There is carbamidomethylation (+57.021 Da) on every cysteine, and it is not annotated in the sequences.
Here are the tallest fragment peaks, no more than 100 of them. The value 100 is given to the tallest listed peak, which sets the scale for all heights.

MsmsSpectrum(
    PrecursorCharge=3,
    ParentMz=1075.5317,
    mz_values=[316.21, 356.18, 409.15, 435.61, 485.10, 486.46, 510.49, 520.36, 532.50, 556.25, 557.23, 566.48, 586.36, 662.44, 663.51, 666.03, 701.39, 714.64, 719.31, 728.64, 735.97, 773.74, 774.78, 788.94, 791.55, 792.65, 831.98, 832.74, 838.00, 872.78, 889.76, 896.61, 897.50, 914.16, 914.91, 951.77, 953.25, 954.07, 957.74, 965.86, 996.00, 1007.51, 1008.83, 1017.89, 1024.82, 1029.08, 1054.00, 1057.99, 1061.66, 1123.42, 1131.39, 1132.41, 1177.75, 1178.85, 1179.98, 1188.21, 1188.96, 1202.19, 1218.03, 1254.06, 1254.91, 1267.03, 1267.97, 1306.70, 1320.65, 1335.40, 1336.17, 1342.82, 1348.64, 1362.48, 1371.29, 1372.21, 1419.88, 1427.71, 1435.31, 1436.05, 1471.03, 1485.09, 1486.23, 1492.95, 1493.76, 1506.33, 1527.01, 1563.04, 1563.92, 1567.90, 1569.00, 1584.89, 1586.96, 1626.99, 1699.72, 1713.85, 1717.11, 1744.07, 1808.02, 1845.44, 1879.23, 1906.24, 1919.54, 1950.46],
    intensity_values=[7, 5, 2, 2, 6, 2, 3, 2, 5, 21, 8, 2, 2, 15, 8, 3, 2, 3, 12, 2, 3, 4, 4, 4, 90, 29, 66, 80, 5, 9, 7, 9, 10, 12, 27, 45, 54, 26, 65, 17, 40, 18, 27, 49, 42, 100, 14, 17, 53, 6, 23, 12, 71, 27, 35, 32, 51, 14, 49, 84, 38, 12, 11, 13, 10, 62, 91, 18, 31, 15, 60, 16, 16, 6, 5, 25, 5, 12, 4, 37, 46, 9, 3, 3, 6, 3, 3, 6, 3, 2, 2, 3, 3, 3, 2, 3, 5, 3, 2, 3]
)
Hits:
* [Delta:H(2)C(2)]-DVDEAYMNKVELESRLEGLTDEINFLR: 0.85
Modifications: an acetaldehyde adduct on the N-terminus
Mass error: +0.8 ppm
Bonds covered: 16 of 26
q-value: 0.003
From protein: Keratin, type II cytoskeletal 8 (KRT8, P05787)
Protein positions: 199-225
Species: Homo sapiens
Precursor neutral mass: 3223.573 Da
Assignments: {"356.18": "b3", "485.10": "b4", "556.25": "b5", "557.23": "b5 isotope", "662.44": "y5", "663.51": "y5 isotope", "719.31": "b6", "791.55": "y6", "792.65": "y6 isotope", "831.98": "y14++", "896.61": "y15++", "914.16": "y23+++", "953.25": "y16++", "1007.51": "y8", "1008.83": "y17-H2O++ or y17-NH3++", "1017.89": "y17++ or b26+++", "1024.82": "b17++", "1057.99": "y18-H2O++", "1131.39": "y19++", "1177.75": "y10", "1178.85": "y10 isotope", "1188.21": "y20++", "1218.03": "b21++", "1254.06": "y21++", "1306.70": "y11", "1320.65": "b11", "1335.40": "y22++", "1419.88": "y12", "1435.31": "y24++", "1492.95": "y25++"}

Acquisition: The sample analysed here came from Homo sapiens. The protease used was trypsin. The fragment scans are low resolution (about ±0.5 m/z).